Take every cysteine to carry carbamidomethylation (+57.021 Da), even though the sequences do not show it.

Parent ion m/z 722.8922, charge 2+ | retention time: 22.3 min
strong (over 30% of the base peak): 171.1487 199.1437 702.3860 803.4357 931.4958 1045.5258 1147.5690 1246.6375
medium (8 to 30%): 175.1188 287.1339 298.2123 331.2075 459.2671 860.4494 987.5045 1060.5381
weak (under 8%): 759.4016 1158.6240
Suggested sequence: VVVSEQTGSVQGVR
Reliability: 99%
PTMs: none
Chemical formula: C60H105N19O22
Mass error: +1.2 ppm
Share of listed intensity explained: 88%
Cleavages seen: 9 of 13
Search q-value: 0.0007
Order not shown by the fragments: G8-V10, G12-V13
Peak assignments: a2 = 171.1487 | y1 = 175.1188 | b2 = 199.1437 | internal QTG = 287.1339 | b3 = 298.2123 | y3 = 331.2075 | y4 = 459.2671 | y7 = 702.3860 | y8 = 803.4357 | y9 = 931.4958 | y10 = 1060.5381 | y11 = 1147.5690 | y12 = 1246.6375

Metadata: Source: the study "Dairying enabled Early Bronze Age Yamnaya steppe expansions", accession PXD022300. Conditions of this sample: organism: Homo sapiens; material: dental calculus (ancient). Digestion enzyme: trypsin. Which instrument? Q Exactive HF.